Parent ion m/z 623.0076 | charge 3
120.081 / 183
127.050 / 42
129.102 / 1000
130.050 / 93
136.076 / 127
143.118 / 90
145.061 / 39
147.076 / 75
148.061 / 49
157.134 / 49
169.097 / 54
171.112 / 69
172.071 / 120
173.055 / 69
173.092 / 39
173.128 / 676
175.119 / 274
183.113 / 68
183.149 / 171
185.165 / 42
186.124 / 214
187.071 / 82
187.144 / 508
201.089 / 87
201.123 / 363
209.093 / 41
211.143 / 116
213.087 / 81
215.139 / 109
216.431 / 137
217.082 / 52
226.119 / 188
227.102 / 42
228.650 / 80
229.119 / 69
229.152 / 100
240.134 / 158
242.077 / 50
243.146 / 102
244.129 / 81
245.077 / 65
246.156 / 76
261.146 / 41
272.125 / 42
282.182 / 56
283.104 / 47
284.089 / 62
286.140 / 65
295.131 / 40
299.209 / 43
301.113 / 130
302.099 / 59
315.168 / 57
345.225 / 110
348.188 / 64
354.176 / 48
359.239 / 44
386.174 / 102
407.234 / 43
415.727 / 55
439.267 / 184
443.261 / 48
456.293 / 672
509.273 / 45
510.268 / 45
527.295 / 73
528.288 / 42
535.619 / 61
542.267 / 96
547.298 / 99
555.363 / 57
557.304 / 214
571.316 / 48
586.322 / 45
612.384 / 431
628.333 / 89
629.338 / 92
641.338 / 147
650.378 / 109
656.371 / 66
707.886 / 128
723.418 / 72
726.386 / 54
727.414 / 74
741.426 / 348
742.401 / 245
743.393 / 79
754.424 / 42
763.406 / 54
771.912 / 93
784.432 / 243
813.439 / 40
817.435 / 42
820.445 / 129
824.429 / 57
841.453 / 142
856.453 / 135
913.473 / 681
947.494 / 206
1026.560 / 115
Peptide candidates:
* TVNKQGNVIGDEGVPIAR - 0.99
Molecular formula: C79H135N25O27; Monoisotopic mass: 1865.9959 Da; Share of listed intensity explained: 38%; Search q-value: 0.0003; Neutral mass: 1866.001 Da; Order not fixed by the main ion series: T1-V2, G6-V8
Ion assignments: 175.119 = y1; 246.156 = y2; 359.239 = y3; 456.293 = y4; 228.650 = y4++; 555.363 = y5; 612.384 = y6; 741.426 = y7; 856.453 = y8; 913.473 = y9; 1026.560 = y10; 201.123 = b2; 315.168 = b3; 443.261 = b4; 571.316 = b5; 841.453 = b8; 439.267 = y4-NH3; 723.418 = y7-H2O; 183.113 = b2-H2O; 824.429 = b8-NH3; 173.128 = a2; 282.182 = internal PIA; 284.089 = internal GDE-H2O; 286.140 = internal IGD; 302.099 = internal GDE

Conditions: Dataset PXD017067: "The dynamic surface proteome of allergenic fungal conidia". Sample conditions: organism: Alternaria alternata; material: resting conidia. The peptides result from digestion with trypsin. Instrument = Q Exactive.